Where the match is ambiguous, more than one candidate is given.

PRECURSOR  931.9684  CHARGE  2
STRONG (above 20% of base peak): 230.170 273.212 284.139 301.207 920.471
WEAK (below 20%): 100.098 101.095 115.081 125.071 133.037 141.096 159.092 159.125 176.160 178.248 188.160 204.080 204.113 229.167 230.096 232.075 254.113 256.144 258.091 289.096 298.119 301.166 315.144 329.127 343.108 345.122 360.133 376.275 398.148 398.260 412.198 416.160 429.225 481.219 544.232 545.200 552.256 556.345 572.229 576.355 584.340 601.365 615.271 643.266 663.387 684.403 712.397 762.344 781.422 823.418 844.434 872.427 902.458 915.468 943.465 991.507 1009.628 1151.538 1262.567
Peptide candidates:
1) [TMT6plex]-APWQC[Carbamidomethyl]APC[Carbamidomethyl]SAEK[TMT6plex] (prob. 0.99)
PTMs: a TMT 6/10/11-plex tag on the N-terminus, carbamidomethylation on C5, carbamidomethylation on C8 and a TMT 6/10/11-plex tag on K12; Calculated mass: 1861.9221 Da; Error: +0.1 ppm; Matched intensity: 82%; Bond coverage: 10 of 11; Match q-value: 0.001; Termini: one end was not made by the enzyme
Peak assignments:
230.17,intact tag
301.21,b1
273.21,a1
920.47,y6
284.14,PW internal
376.28,y1
256.14,PW-CO internal
412.20,PWQ internal
663.39,y4
159.09,immonium W
991.51,y7
556.35,a3
576.36,y3
712.40,b4
584.34,b3
844.43,a5
398.26,b2
258.09,PC[Carbamidomethyl] internal
872.43,b5
1151.54,y8
823.42,y5
684.40,a4
345.12,PC[Carbamidomethyl]S internal
315.14,WQ internal
230.10,PC[Carbamidomethyl]-CO internal
416.16,APC[Carbamidomethyl]S internal
572.23,PWQC[Carbamidomethyl] internal
943.47,b6
915.47,a6
289.10,QC[Carbamidomethyl] internal
360.13,QC[Carbamidomethyl]A internal
545.20,PC[Carbamidomethyl]SAE internal
1262.57,y9-NH3
643.27,PWQC[Carbamidomethyl]A internal
902.46,y6-H2O
232.08,C[Carbamidomethyl]A internal
329.13,C[Carbamidomethyl]AP internal
204.08,C[Carbamidomethyl]A-CO internal

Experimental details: The sample comes from Homo sapiens. Sample conditions: material: secretome (cell culture supernatant). Enzyme used for proteolysis: trypsin. The mass spectrometer used for acquisition was Q Exactive.